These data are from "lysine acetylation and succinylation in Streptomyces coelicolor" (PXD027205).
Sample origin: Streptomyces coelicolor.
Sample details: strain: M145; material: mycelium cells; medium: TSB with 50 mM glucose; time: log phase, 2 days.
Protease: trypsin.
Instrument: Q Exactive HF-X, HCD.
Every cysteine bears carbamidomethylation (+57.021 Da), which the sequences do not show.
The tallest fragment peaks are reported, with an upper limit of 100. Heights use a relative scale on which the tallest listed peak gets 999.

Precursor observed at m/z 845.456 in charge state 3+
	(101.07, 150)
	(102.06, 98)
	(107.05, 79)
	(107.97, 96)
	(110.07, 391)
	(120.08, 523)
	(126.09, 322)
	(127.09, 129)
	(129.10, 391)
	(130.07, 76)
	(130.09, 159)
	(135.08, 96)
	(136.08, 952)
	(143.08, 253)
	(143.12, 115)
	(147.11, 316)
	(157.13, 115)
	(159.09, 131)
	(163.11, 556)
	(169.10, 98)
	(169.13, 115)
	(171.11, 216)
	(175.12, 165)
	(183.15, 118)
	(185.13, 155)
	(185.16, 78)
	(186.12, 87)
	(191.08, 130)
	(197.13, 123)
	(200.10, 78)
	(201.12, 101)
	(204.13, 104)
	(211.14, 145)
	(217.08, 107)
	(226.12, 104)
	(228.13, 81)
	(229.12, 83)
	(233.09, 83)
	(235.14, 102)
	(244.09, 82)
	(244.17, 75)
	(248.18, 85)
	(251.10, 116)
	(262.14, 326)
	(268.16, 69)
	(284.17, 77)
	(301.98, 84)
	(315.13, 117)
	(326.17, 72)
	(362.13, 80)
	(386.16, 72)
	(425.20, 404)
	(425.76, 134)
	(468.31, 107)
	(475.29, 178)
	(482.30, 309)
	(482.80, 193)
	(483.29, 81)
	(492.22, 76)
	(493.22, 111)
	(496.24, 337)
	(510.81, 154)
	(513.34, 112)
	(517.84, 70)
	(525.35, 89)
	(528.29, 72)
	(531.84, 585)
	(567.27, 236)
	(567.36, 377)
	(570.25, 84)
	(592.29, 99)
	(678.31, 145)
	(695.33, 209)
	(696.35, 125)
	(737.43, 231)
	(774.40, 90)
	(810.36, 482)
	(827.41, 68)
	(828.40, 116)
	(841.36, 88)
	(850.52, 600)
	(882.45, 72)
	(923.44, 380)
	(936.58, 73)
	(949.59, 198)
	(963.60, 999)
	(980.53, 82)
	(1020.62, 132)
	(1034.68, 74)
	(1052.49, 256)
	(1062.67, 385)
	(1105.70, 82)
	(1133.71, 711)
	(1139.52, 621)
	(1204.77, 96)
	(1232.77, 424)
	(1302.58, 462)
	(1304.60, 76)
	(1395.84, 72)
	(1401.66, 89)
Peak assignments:
* 147.11 = y1
* 262.14 = y2
* 425.20 = y3
* 496.24 = y4
* 567.27 = y5
* 695.33 = y6
* 810.36 = y7
* 923.44 = y8
* 1052.49 = y9
* 1139.52 = y10
* 1302.58 = y11
* 1401.66 = y12
* 185.13 = b2
* 525.35 = b5
* 737.43 = b7
* 850.52 = b8
* 425.76 = b8++
* 963.60 = b9
* 482.30 = b9++
* 1062.67 = b10
* 531.84 = b10++
* 1133.71 = b11
* 567.36 = b11++
* 1232.77 = b12
* 1395.84 = b13
* 129.10 = y1-H2O
* 130.09 = y1-NH3
* 678.31 = y6-NH3
* 157.13 = a2
* 1034.68 = a10
* 1105.70 = a11
* 1204.77 = a12
* 143.08 = internal-AA
* 143.12 = internal-VA-CO
* 171.11 = internal-VA
* 200.10 = internal-QA
* 201.12 = internal-DL-CO
* 217.08 = internal-SE
* 229.12 = internal-DL
* 233.09 = internal-YS-H2O
* 244.09 = internal-DQ
* 251.10 = internal-YS
* 315.13 = internal-DQA
* 326.17 = internal-PDL
* 386.16 = internal-DQAA
* 101.07 = immonium Q
* 102.06 = immonium E
* 136.08 = immonium Y
Proposed peptides: {"IAALRPDLIVAVYSEIDQAAYDK": "very strong"}
Molecular formula: C115H184N28O36 | Theoretical neutral mass: 2533.3428 Da | Order not shown by the fragments: I1-A2, A3-R5, P6-D7